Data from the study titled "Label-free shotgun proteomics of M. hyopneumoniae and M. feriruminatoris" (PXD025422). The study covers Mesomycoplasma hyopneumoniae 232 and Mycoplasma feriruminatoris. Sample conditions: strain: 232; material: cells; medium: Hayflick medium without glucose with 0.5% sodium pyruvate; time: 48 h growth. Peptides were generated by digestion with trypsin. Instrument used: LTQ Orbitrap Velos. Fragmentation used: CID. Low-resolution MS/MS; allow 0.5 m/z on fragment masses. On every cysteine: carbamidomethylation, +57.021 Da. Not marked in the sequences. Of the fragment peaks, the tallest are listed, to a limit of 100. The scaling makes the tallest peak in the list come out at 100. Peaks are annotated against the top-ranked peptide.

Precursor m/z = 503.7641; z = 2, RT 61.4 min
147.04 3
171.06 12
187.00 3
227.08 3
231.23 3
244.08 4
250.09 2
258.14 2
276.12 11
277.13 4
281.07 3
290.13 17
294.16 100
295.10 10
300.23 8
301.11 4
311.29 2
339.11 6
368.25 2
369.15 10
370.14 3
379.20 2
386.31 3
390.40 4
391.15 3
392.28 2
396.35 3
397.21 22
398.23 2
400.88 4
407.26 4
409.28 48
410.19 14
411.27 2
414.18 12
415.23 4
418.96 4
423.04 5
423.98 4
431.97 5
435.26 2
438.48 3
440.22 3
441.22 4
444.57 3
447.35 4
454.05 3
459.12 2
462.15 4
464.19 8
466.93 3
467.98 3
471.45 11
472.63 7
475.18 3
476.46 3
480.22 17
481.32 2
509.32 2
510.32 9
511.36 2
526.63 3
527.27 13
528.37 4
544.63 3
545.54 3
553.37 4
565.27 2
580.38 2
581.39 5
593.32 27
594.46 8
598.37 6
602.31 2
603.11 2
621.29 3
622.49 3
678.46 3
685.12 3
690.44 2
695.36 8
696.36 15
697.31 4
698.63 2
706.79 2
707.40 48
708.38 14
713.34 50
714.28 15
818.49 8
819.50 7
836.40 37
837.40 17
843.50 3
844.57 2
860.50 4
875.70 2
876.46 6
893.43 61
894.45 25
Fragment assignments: 147.04 y1, 294.16 y2, 409.28 y3, 480.22 y4, 593.32 y5, 707.40 y6, 836.40 y7, 893.43 y8, 171.06 b2, 300.23 b3, 414.18 b4, 527.27 b5, 598.37 b6, 713.34 b7, 860.50 b8, 276.12 y2-H2O, 391.15 y3-H2O, 397.21 b4-NH3, 509.32 b5-H2O, 510.32 b5-NH3, 580.38 b6-H2O, 695.36 b7-H2O, 696.36 b7-NH3, 398.23 b4-NH3 M+1, 410.19 y3 M+1, 415.23 b4 M+1, 481.32 y4 M+1, 511.36 b5-NH3 M+1, 528.37 b5 M+1, 594.46 y5 M+1, 697.31 b7-NH3 M+1, 708.38 y6 M+1, 714.28 b7 M+1, 837.40 y7 M+1, 894.45 y8 M+1
What it could be: {"LGENLADFK": "99%"}
Elemental formula: C45H71N11O15
Bonds covered: 8 of 8
Protein match: Uncharacterized protein (mhp124, Q601S7)
Location: 89-97
Protein's organism: Mesomycoplasma hyopneumoniae
Neutral mass: 1005.514 Da
Residues the ladder does not order: none